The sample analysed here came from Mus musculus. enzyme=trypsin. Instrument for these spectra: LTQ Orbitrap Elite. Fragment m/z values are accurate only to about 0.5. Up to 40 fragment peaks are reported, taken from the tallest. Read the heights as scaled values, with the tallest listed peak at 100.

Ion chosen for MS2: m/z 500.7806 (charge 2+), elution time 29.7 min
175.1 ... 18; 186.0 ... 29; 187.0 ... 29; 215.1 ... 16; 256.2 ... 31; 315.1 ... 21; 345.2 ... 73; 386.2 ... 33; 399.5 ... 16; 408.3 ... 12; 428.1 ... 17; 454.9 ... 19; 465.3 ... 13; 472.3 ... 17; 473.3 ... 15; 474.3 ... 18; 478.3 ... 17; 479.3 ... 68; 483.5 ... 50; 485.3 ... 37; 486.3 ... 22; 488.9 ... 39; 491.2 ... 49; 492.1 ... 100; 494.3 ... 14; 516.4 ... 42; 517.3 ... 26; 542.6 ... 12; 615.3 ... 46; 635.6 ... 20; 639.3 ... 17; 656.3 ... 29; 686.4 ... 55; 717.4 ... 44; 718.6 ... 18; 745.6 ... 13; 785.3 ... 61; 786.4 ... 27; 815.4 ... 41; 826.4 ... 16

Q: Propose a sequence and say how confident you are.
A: NAEAVK(carb)GLR - 0.90

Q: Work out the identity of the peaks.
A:
| m/z | ion |
|---|---|
| 175.1 | y1 |
| 345.2 | y3 |
| 516.4 | y4 |
| 615.3 | y5 |
| 686.4 | y6 |
| 815.4 | y7 |
| 408.3 | y7++ |
| 186.0 | b2 |
| 315.1 | b3 |
| 386.2 | b4 |
| 485.3 | b5 |
| 656.3 | b6 |
| 826.4 | b8 |
| 639.3 | b6-NH3 |
| 492.1 | parent-H2O++ |

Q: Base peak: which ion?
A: m/z 492.1 is due to parent-H2O++, that is, the whole peptide after loss of water.